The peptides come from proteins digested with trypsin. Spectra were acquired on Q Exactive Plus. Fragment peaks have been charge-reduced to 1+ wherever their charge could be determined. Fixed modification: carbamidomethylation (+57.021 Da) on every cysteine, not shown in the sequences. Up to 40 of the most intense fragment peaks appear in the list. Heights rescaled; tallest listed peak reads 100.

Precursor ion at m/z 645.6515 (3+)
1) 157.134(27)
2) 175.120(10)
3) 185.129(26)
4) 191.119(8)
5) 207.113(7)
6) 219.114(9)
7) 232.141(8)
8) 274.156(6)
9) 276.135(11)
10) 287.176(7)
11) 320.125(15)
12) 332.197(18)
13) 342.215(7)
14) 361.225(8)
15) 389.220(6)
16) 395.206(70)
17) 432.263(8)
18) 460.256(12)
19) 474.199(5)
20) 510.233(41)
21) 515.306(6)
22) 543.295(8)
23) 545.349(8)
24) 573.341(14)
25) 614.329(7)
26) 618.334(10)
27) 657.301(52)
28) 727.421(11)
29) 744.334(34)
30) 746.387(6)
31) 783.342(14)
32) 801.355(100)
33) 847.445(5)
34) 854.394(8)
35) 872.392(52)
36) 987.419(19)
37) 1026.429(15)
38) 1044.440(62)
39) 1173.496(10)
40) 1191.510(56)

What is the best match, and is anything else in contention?
LAFAGLK(carb)FGDAGSFDYGR
Certainty: very likely, 90%

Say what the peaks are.
  157.13 a2
  175.12 y1
  185.13 b2
  191.12 int. AF-CO
  219.11 int. AF
  232.14 y2
  276.14 int. FAG
  320.13 int. FGD
  332.20 b3
  342.22 int. GLK(carb)
  389.22 int. FAGL
  395.21 y3
  432.26 a5
  460.26 b5
  510.23 y4
  545.35 a6
  573.34 b6
  657.30 y5
  727.42 b7-NH3
  744.33 y6
  783.34 y7-H2O
  801.36 y7
  872.39 y8
  987.42 y9
  1026.43 y10-H2O
  1044.44 y10
  1173.50 y11-H2O
  1191.51 y11

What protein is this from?
OmpF (A0A0X4DP54), residues 100 to 117 (not unique: other genes encoding it, 1).

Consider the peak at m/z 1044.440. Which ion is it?
The ion at m/z 1044.440 is y10, corresponding to the last 10 residues (GDAGSFDYGR), charge 1+.

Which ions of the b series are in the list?
b2, b3, b5 and b6.

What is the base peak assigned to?
m/z 801.355 = y7; the last 7 residues (GSFDYGR), charge 1+.